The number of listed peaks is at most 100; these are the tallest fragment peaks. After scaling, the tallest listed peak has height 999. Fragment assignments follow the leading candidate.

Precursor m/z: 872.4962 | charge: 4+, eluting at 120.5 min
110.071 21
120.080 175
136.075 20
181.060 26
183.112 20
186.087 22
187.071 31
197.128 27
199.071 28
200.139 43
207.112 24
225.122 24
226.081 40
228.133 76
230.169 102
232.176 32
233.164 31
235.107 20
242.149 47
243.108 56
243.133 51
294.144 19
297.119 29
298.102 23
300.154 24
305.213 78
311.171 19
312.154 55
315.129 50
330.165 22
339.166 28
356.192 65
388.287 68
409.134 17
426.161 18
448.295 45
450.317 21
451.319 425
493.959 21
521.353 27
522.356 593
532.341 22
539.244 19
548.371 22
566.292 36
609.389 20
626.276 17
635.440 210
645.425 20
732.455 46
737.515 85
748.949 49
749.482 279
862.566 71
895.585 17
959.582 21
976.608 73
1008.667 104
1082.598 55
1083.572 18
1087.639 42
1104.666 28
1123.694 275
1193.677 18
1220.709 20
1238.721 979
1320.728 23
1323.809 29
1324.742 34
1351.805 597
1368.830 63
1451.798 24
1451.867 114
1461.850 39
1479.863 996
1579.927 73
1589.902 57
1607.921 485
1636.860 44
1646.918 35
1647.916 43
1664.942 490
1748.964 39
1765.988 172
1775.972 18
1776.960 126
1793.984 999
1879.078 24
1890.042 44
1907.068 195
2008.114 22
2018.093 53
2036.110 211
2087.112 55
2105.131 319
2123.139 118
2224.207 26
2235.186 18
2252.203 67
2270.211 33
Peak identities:
b_11: 1793.984
b_8: 1479.863
b_6: 1238.721
b_7: 1351.805
y_2: 522.356
b_10: 1664.942
b_9: 1607.921
y_1: 451.319
b_14-H2O: 2105.131
y_4: 749.482
b_5: 1123.694
b_13: 2036.110
y_3: 635.440
b_12: 1907.068
immonium F: 120.080
a_11: 1765.988
b_11-NH3: 1776.960
b_14: 2123.139
a_8: 1451.867
b_4: 1008.667
b_1: 737.515
cleaved tag: 305.213
internal NL: 228.133
a_9: 1579.927
y_6: 976.608
y_5: 862.566
b_15-H2O: 2252.203
internal IQN: 356.192
b_9-H2O: 1589.902
internal QN: 243.108
internal TID-H2O: 312.154
b_13-H2O: 2018.093
internal EL: 243.133
internal QGE: 315.129
internal LQ: 242.149
y_4-NH3: 732.455
b_3++: 448.295
b_12-NH3: 1890.042
internal NL-CO: 200.139
b_10-NH3: 1647.916
y_7-NH3: 1087.639
b_8-H2O: 1461.850
b_10-H2O: 1646.918
b_15: 2270.211
internal GE: 187.071
internal QGE-H2O: 297.119
a_7: 1323.809
y_7: 1104.666
internal GEL: 300.154
a_12: 1879.078
internal EL-H2O: 225.122
internal SF-CO: 207.112
y_15: 2008.114
internal QG: 186.087
internal TID: 330.165
y_6-NH3: 959.582
internal SF: 235.107
b_6-H2O: 1220.709
b_11-H2O: 1775.972
b_3: 895.585
Best candidate: [+304.2071]-K[+304.2071]GTIDDLQQGELESFIQNLNLAK[+304.2071], firm, 99%
Modifications: a TMTpro tag on the N-terminus, a TMTpro tag on K1 and a TMTpro tag on K23
Molecular formula: C136[13C]21H259N33[15N]6O48
Mass error: +0.2 ppm
Cleavages seen: 21 of 22
Organism: Mus musculus
Order not fixed by the main ion series: G2-T3

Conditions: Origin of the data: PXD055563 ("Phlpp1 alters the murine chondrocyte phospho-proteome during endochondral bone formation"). Sample from Mus musculus. Sample conditions: material: chondrocytes; extract: total protein (unenriched); fraction: 11. Digestion: trypsin. Instrument of acquisition: Orbitrap Fusion Lumos.